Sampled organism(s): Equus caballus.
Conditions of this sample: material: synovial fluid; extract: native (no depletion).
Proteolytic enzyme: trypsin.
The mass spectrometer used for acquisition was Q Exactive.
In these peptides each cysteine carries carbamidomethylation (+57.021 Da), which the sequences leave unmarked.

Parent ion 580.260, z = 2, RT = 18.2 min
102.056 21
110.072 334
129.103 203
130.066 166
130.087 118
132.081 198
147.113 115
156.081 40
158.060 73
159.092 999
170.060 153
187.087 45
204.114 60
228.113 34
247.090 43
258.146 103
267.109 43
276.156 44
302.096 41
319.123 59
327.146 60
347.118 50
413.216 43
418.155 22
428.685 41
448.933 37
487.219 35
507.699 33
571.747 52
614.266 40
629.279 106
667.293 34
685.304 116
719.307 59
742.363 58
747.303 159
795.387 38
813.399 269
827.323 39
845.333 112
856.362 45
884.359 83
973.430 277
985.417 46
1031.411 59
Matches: none found